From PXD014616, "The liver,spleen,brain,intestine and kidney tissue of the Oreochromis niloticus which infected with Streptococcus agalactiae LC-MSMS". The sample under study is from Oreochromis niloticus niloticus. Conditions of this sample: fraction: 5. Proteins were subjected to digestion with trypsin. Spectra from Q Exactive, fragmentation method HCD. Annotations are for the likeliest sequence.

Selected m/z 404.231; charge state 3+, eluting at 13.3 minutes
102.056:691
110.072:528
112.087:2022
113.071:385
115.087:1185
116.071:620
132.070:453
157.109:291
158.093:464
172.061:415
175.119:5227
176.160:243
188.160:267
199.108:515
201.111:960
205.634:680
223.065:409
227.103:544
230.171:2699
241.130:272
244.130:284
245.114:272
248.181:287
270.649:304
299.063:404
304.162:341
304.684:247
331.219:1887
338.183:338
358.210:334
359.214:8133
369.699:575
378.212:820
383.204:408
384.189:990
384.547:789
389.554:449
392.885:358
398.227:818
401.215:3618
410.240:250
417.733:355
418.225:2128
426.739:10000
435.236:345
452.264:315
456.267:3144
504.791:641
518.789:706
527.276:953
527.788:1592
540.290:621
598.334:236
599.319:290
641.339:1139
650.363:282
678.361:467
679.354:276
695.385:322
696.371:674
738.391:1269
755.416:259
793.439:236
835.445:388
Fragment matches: y(7) 2+ 426.739, b(1) 359.214, y(1) 175.119, y(3) 401.215, b(2) 456.267, cleaved tag 230.171, y(7)-NH3 2+ 418.225, imm(R-NH3) 112.087, a(1) 331.219, y(6)-NH3 738.391, y(5)-NH3 641.339, y(3)-NH3 384.189, y(3) 2+ 201.111, y(6) 2+ 378.212, precursor-H2O 3+ 398.227, b(7) 2+ 518.789, imm(E) 102.056, y(4)-NH3 540.290, y(6)-NH3 2+ 369.699, internal PE 227.103, internal PT 199.108, internal PPTRPE 678.361, y(1)-NH3 158.093, y(3)-H2O 383.204, y(7)-NH3 835.445, y(7)-H2O 2+ 417.733, y(2) 304.162, internal PPTR 452.264, y(4)-NH3 2+ 270.649, y(1)-H2O 157.109, y(6) 755.416, b(5)-NH3 793.439
Hits:
1. (+229.16)-EPPTRPER 0.99
Modified residues: a TMT 6/10/11-plex tag on the N-terminus
Formula: C49[13C]4H88N15[15N]O16
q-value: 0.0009
From protein: Neutrophil cytosolic factor 2 (ncf2, A0A669E4W5)
Taxon: Oreochromis niloticus
Precursor neutral mass: 1209.671 Da
Stretches of unproven order: P3-R5